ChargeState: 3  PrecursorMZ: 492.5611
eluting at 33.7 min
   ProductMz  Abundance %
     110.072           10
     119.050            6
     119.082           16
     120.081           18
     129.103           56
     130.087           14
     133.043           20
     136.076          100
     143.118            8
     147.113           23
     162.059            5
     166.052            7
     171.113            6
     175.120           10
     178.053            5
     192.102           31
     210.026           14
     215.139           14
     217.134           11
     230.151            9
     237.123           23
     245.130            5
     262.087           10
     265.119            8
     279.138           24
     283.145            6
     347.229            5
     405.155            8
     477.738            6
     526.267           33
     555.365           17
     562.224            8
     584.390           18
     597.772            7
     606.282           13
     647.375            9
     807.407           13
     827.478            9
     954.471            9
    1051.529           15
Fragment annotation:
147.113 y1
347.229 y3
647.375 y6
807.407 y7
954.471 y8
477.738 y8^2
1051.529 y9
526.267 y9^2
606.282 y10^2
265.119 b2
129.103 y1-18
130.087 y1-17
597.772 y10-17^2
237.123 a2
217.134 PF-28 internal
245.130 PF internal
262.087 TC[+57.0215] internal
120.081 imm(F)
133.043 imm(C(cam))
136.076 imm(Y)
Candidate: YTC[+57.0215]PFC[+57.0215]GKDTVK, 99%
Modified residues: carbamidomethylation on C3 and carbamidomethylation on C6 | Elemental formula: C64H98N16O20S2 | Calculated mass: 1474.6585 Da | Share of listed intensity explained: 63% | Protein match: 60S ribosomal protein L37a (Esi_0185_0028, D7FP42) | Residues: 37-48 | Taxon: Ectocarpus siliculosus

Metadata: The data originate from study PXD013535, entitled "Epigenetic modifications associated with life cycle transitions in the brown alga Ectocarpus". organism=Ectocarpus siliculosus. Conditions of this sample: strain: Ec32; material: histones from isolated nuclei; extract: acid-extracted histones, SDS-PAGE gel band, protease digest. Protease used: trypsin. Instrument used: Q Exactive HF-X. Fragmentation used: HCD.